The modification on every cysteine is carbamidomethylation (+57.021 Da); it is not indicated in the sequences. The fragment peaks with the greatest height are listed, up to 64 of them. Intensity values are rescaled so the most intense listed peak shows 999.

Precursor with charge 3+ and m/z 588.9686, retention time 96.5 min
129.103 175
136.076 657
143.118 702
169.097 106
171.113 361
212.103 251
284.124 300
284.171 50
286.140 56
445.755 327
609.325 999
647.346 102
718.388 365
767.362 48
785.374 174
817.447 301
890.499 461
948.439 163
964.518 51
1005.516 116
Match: KQAAPDSSYVASLYHK
ID confidence: 90%
Also possible: none
Modifications: none
Chemical formula: C79H121N21O25
Mass error: -0.2 ppm
Cleavages seen: 5 of 15
Source protein: Phosphoribosyl-ATP pyrophosphatase (hisE, Q88D14)
Position in protein: 16-31
Measured neutral mass: 1763.884 Da
Residues whose order the peaks leave open: K1-S8, S12-Y14, H15-K16
Ions assigned:
129.103 175 y1-18
136.076 657 immonium Y
143.118 702 ?
169.097 106 ?
171.113 361 ?
212.103 251 ?
284.124 300 internal-APD
284.171 50 y2
286.140 56 ?
445.755 327 ?
609.325 999 ?
647.346 102 y5
718.388 365 y6
767.362 48 b8-18
785.374 174 b8
817.447 301 y7
890.499 461 ?
948.439 163 b9
964.518 51 ?
1005.516 116 ?

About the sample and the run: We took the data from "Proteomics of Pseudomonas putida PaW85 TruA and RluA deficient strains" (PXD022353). The analysed material came from Pseudomonas putida KT2440. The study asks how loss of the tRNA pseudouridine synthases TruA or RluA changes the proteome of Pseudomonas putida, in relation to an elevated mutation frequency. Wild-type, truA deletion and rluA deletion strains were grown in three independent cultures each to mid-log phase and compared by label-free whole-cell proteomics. Sample conditions: strain: PaW85 (KT2440 isogenic); material: whole cells; genotype: rluA deletion; medium: M9 glucose + casamino acids; time: mid-log phase. Enzymatic digestion was performed using trypsin. The data come from LTQ Orbitrap XL.